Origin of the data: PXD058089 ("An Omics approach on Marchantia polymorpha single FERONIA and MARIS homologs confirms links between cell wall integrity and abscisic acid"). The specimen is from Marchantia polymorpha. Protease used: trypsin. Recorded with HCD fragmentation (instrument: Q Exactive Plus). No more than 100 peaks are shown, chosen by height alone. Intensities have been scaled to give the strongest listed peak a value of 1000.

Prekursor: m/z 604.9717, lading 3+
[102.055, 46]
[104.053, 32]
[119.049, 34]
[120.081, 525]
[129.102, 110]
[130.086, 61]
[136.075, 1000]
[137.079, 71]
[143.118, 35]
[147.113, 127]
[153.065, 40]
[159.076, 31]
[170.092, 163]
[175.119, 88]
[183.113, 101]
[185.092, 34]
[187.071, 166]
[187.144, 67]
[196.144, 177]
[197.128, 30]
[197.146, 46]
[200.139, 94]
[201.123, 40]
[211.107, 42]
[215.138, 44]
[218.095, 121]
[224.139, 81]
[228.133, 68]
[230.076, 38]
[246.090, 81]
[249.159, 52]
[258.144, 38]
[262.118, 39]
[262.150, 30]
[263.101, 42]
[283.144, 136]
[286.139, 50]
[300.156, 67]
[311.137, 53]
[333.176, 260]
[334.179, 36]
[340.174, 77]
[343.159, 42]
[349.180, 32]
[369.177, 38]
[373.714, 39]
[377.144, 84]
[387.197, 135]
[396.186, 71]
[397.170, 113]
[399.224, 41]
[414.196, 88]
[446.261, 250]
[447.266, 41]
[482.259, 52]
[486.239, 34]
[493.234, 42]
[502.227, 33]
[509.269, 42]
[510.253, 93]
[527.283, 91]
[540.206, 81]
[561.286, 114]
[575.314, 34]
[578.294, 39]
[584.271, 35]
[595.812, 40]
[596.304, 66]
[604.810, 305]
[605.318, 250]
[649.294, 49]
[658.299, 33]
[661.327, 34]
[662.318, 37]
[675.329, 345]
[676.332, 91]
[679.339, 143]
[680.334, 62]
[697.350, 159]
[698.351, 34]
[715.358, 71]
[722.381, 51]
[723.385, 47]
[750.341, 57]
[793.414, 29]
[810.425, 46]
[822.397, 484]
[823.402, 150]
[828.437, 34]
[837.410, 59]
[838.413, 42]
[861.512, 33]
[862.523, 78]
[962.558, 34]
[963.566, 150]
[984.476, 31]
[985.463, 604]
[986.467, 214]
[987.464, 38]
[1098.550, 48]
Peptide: QVGEISTIYFNDIGEK 99%
Molecular formula: C81H125N19O28; Monoisotopic mass: 1811.8941 Da; Intensity explained: 69%; Cleavages seen: 11 of 15; Precursor neutral mass: 1811.893 Da; Stretches of unproven order: Q1-V2, G3-E4, S6-T7, G14-E15
Peak annotations:
  102.055 immonium E
  120.081 immonium F
  129.102 y1-H2O
  130.086 y1-NH3
  136.075 immonium Y
  137.079 immonium Y M+1
  147.113 y1
  159.076 internal-GE-CO
  183.113 internal-IS-H2O
  187.071 internal-GE
  187.144 internal-TI-CO
  197.128 internal-TI-H2O
  200.139 a2
  201.123 internal-IS
  211.107 b2-NH3
  215.138 internal-TI
  228.133 b2
  230.076 internal-ND
  258.144 y2-H2O
  262.118 internal-FN
  283.144 internal-YF-CO
  286.139 internal-VGE
  300.156 internal-GEI
  311.137 internal-YF
  333.176 y3
  334.179 y3 M+1
  343.159 internal-NDI
  377.144 internal-FND
  396.186 b4-H2O
  397.170 b4-NH3
  399.224 internal-VGEI
  414.196 b4
  446.261 y4
  447.266 y4 M+1
  493.234 y8++
  509.269 b5-H2O
  510.253 b5-NH3
  527.283 b5
  540.206 internal-YFND
  561.286 y5
  596.304 b6-H2O
  658.299 y6-NH3
  675.329 y6
  676.332 y6 M+1
  697.350 b7-H2O
  698.351 b7-H2O M+1
  715.358 b7
  810.425 b8-H2O
  822.397 y7
  823.402 y7 M+1
  828.437 b8
  985.463 y8
  986.467 y8 M+1
  987.464 y8 M+2
  1098.550 y9